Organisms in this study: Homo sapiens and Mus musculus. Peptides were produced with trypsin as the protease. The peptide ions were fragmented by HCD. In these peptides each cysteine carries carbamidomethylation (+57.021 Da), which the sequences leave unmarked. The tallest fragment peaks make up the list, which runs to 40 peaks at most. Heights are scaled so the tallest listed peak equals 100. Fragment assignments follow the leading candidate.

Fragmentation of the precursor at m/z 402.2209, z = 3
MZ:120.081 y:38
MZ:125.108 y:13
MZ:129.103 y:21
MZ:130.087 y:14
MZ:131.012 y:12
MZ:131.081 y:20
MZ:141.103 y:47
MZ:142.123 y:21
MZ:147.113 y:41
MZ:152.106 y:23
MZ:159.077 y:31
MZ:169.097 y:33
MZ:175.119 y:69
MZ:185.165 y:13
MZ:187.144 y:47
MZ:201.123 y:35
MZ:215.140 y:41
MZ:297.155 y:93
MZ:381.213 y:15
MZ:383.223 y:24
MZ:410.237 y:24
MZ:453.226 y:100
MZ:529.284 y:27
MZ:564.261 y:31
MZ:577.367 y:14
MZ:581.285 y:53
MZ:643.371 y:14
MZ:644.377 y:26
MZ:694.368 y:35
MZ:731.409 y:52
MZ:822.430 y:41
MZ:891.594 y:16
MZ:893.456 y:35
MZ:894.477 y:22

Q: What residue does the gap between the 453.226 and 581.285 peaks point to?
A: The two peaks differ by 128.059; this matches glutamine (Q), residue mass 128.059.

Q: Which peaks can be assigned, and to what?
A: 120.081: imm. F, 141.103: PA-28 internal, 169.097: PA internal, 175.119: y1, 187.144: a2, 215.140: b2, 297.155: PAQ internal, 383.223: b4, 410.237: PAQL internal, 453.226: y3, 564.261: y4-17, 581.285: y4, 694.368: y5, 822.430: y6, 893.456: y7

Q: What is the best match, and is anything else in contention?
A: LTPAQLQFMR
Estimated probability: 99%
Close rivals: -

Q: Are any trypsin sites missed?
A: Zero.

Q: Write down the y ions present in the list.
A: y1, y3, y4, y5, y6 and y7.

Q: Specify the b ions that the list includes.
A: b2 and b4.